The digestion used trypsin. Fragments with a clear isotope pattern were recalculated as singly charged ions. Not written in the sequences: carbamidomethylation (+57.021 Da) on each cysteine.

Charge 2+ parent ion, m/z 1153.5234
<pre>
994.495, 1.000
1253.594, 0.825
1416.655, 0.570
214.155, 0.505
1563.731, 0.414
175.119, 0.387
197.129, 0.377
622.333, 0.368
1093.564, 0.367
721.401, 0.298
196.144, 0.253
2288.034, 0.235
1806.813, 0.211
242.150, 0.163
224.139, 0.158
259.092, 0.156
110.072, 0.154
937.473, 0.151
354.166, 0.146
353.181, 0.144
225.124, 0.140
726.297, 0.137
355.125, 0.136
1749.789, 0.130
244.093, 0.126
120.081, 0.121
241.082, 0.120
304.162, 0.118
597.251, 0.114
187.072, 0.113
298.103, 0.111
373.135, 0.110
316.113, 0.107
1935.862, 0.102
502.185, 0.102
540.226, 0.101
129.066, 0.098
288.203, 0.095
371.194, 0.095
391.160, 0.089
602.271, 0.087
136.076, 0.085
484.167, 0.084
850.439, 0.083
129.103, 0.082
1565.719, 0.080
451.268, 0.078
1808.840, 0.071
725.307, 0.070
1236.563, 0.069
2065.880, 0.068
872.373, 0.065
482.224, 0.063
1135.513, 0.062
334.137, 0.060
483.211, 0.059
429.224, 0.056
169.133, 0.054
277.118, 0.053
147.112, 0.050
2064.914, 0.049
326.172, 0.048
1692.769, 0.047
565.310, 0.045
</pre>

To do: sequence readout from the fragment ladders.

Converting the precursor at m/z 1153.5234 (2+) to neutral mass gives 2305.032 Da.

y-ion series, C-terminus onward, starting at 19.018 (water plus a proton):
y1 175.119: +156.101 = R
y2 288.203: +113.084 = L/I
y3 451.268: +163.065 = Y
y4 565.310: +114.042 = N
y5 622.333: +57.023 = G
y6 721.401: +99.068 = V
y7 850.439: +129.038 = E
y8 937.473: +87.034 = S
y9 994.495: +57.022 = G
y10 1093.564: +99.069 = V
y11 1253.594: +160.030 = C(+57.02)
y12 1416.655: +163.061 = Y
y13 1563.731: +147.076 = F
y14 1692.769: +129.038 = E
y15 1749.789: +57.020 = G
y16 1806.813: +57.024 = G
y17 1935.862: +129.049 = E
y18 2064.914: +129.052 = E
How far from the last y ion to MH+? 241.13 = possibly L/I + Q (order not shown)

b series, N-terminal end first, starting from the mass of a proton (1.007):
b2 242.150: +241.143 = possibly L/I + Q (order not shown)
b3 371.194: +129.044 = E

What the steps support is {241.143}EEGGEFYCVGSEVGNYLR; they leave the rest open. L = Leu or Ile.

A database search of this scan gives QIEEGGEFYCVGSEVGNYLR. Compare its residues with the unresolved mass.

- QI: calculated 241.143, observed 241.143
The whole peptide comes to 2305.032 Da, against 2305.032 measured.

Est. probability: 99%
Peaks accounted for:
y1	175.119
y2	288.203
y3	451.268
y4	565.310
y5	622.333
y6	721.401
y7	850.439
y8	937.473
y9	994.495
y10	1093.564
y11	1253.594
y12	1416.655
y13	1563.731
y14	1692.769
y15	1749.789
y16	1806.813
y17	1935.862
y18	2064.914
b2	242.150
b3	371.194
y11-NH3	1236.563
b2-H2O	224.139
b2-NH3	225.124
b3-H2O	353.181
b3-NH3	354.166
b4-H2O	482.224
b4-NH3	483.211
b5-NH3	540.226
b6-NH3	597.251
b7-H2O	725.307
b7-NH3	726.297
b8-H2O	872.373
a2	214.155
internal EG	187.072
internal EE-H2O	241.082
internal EGG	244.093
internal EE	259.092
internal EF	277.118
internal EEG-H2O	298.103
internal EEG	316.113
internal GEF	334.137
internal EEGG	373.135
internal GGEF	391.160
immonium F	120.081
immonium Y	136.076